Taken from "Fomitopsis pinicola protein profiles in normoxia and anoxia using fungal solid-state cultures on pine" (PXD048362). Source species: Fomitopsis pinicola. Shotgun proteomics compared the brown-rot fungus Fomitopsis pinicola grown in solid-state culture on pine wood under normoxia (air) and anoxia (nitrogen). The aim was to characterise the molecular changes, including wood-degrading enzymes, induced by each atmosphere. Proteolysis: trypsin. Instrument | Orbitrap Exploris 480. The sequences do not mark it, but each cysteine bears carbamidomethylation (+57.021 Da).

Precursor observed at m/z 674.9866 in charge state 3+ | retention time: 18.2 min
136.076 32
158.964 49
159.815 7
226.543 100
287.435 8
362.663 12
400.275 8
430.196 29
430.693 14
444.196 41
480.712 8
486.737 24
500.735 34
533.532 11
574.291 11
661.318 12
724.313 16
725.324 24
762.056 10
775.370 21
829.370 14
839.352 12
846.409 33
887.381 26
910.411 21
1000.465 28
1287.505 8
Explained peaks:
y(6) 725.324
y(8) 910.411
b(6) 724.313
b(6)^2+ 362.663
b(7) 887.381
b(7)^2+ 444.196
b(8) 1000.465
b(8)^2+ 500.735
y(5)-64 574.291
y(7)-64 775.370
y(8)-64 846.409
Y immonium 136.076
Peptide call: YTGHHQYLIANSNTTM(+15.99)R, probable, 90%
Calculated mass: 2021.9378 Da
Bond coverage: 5 of 16
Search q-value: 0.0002
From protein: NAD-binding protein (FOMPIDRAFT_50484, S8F9A1)
Location: 249-265
Measured neutral mass: 2021.938 Da
Residues whose order the peaks leave open: Y1-Q6, A10-N11, S12-R17